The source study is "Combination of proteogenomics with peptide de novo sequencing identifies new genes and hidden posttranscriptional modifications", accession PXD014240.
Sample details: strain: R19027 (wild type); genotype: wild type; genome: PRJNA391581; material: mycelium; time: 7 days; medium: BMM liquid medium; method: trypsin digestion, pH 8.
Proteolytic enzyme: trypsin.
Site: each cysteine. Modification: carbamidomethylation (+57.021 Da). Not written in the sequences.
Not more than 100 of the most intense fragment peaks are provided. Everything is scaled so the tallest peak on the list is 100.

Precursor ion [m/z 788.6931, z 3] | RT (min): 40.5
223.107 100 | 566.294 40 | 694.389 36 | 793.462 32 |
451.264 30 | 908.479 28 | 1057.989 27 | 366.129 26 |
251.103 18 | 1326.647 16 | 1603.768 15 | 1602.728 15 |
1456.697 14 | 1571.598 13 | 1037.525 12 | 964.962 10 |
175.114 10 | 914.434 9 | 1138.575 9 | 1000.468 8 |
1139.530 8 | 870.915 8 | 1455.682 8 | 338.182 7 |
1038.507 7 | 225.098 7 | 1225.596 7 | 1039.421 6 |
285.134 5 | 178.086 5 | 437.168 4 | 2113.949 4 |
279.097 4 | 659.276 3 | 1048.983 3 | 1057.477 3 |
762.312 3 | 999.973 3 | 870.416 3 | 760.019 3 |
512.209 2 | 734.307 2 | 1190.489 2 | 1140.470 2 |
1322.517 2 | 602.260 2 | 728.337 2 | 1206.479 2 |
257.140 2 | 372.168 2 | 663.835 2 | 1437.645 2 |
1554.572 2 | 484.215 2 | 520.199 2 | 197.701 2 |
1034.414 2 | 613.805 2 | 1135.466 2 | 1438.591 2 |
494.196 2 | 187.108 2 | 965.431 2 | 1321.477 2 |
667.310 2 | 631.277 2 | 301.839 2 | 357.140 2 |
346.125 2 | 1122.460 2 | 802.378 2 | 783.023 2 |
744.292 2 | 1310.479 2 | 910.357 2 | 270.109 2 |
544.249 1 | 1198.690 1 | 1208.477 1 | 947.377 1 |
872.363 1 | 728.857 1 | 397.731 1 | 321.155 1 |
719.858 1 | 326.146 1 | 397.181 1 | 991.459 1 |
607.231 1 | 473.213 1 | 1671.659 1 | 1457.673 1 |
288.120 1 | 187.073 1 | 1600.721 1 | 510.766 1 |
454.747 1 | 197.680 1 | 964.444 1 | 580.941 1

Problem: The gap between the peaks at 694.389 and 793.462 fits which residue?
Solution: With a residue mass of 99.068, valine (V) matches the gap of 99.073.

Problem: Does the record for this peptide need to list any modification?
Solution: None.

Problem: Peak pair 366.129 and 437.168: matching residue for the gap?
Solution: gap=71.039; residue=alanine (A); residue mass=71.037

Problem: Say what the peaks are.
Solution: 338.182 y2 +YR, 451.264 y3 +I, 566.294 y4 +D, 694.389 y5 +K, 793.462 y6 +V, 908.479 y7 +D, 454.747 y7^2+, 1037.525 y8 +E, 1138.575 y9 +T, 1225.596 y10 +S, 1326.647 y11 +T, 663.835 y11^2+, 1455.682 y12 +E, 728.337 y12^2+, 870.416 y14^2+ +HF, 964.444 y16^2+ +TS, 999.973 y17^2+ +A, 2113.949 y18 +D, 1057.477 y18^2+, 251.103 b2 +SY, 366.129 b3 +D, 437.168 b4 +A, 762.312 b7 +TSH, 1571.598 b14, 321.155 y2-NH3, 991.459 y17-NH3^2+, 1048.983 y18-NH3^2+, 520.199 b5-H2O, 607.231 b6-H2O, 744.292 b7-H2O, 1208.477 b11-H2O, 1438.591 b13-H2O, 223.107 a2, 734.307 a7, 783.023 precursor-NH3^3+, 187.073 int DA, 225.098 int SH, 257.140 int HF-CO, 270.109 int DAT-H2O, 279.097 int YD, 285.134 int HF, 288.120 int DAT, 326.146 int TSH, 346.125 int TED, 372.168 int SHF, 397.181 int ATSH, 473.213 int TSHF

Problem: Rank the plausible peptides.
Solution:
  SYDATSHFETSTEDVKDIYR 0.99

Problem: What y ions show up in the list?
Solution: y2, y3, y4, y5, y6, y7, y8, y9, y10, y11, y12, y14, y16, y17 and y18.